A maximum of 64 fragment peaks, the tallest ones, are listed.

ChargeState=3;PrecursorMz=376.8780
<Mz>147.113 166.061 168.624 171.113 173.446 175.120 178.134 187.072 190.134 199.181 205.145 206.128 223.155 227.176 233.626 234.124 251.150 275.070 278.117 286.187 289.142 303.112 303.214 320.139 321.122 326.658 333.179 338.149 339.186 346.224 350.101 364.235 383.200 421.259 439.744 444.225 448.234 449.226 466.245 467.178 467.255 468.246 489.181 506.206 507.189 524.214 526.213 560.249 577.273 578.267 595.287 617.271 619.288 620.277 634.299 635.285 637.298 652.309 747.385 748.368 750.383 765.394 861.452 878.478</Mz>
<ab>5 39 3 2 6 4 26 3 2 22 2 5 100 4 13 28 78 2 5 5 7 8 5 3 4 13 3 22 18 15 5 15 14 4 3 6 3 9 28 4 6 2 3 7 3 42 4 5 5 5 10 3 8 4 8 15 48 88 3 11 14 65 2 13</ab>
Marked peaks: y1 +K (147.113), y2 +R (303.214), y3 +M(+31.99) (466.245), y3++ (233.626), y4 +E (595.287), y5 +G (652.309), y5++ (326.658), y6 +L (765.394), y6++ (383.200), y7 +I (878.478), y7++ (439.744), y8+++ +H (339.186), b2 +IH (251.150), b3 +I (364.235), y2-NH3 (286.187), y3-H2O (448.234), y4-H2O (577.273), y4-NH3 (578.267), y4-H2O++ (289.142), y5-H2O (634.299), y5-NH3 (635.285), y6-H2O (747.385), y6-NH3 (748.368), y7-NH3 (861.452), b3-H2O (346.224), a2 (223.155), internal-LG (171.113), internal-GE (187.072), internal-IL-CO (199.181), internal-IL (227.176), internal-M(+31.99)R (320.139), internal-GEM(+31.99) (350.101), internal-HILG (421.259), internal-GEM(+31.99)R (506.206)
Leading candidate: IHILGEM(+31.99)RK (strong, 90%)
Molecular formula: C48H85N15O14S
Mass error: +0.1 ppm
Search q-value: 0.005
Protein match: Polyribonucleotide nucleotidyltransferase (pnp, Q18BI4)
Organism: Clostridioides difficile
Order not fixed by the main ion series: none

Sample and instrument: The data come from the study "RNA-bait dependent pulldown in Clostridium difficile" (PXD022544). The analysed material came from Clostridioides difficile 630. The sample: strain: 630; material: cell lysate; extract: RNA-bait pull-down eluate (streptavidin beads). Enzyme: trypsin. These are HCD spectra acquired on Orbitrap Fusion.